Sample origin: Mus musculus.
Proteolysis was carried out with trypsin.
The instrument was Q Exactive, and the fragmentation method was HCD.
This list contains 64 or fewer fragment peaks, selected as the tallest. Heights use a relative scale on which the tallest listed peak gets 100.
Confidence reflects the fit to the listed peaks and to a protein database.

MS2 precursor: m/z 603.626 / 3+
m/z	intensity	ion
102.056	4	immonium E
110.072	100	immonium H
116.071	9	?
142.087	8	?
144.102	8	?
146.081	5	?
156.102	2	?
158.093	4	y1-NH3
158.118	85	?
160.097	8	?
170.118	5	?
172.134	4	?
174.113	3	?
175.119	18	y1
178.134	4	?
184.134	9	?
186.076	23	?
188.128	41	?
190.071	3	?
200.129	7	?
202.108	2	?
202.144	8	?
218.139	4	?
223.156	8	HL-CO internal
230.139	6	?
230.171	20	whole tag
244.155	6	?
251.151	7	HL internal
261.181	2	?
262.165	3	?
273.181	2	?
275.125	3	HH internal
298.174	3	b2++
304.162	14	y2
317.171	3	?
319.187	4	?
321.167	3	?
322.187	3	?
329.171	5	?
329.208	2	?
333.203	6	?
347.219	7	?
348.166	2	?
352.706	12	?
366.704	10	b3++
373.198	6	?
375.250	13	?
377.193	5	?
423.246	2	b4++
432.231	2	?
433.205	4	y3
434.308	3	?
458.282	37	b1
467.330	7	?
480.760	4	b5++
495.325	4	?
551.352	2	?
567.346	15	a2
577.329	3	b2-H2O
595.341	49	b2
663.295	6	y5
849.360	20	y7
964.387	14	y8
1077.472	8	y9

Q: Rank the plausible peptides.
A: [TMT6plex]-K[Succinyl]HHLDGETEEER
Chance of being right: 0.90

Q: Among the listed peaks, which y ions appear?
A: y1, y2, y3, y5, y7, y8 and y9.